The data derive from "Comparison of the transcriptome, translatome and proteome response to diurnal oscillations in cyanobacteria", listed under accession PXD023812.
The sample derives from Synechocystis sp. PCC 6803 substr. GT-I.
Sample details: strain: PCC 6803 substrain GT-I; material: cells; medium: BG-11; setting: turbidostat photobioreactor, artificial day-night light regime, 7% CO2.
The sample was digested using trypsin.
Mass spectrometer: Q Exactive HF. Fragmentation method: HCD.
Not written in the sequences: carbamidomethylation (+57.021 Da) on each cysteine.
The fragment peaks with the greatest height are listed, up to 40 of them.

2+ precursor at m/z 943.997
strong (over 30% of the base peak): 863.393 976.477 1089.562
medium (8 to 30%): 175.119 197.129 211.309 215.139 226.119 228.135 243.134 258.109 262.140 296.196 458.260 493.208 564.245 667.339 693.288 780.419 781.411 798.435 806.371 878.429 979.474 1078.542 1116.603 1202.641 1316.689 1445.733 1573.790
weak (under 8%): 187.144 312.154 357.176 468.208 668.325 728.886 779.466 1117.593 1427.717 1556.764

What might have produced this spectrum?
  LTVQENLLLGLEACADK (high, 99%)

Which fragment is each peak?
187.144,a2
197.129,b2-18
215.139,b2
228.135,int VQ
243.134,int LE
258.109,int QE
262.140,y2
296.196,b3-18
357.176,int VQE
493.208,y4
564.245,y5
667.339,b6-18
668.325,b6-17
693.288,y6
780.419,b7-18
781.411,b7-17
798.435,b7
806.371,y7
863.393,y8
976.477,y9
1089.562,y10
1202.641,y11
1316.689,y12
1427.717,y13-18
1445.733,y13
1556.764,y14-17
1573.790,y14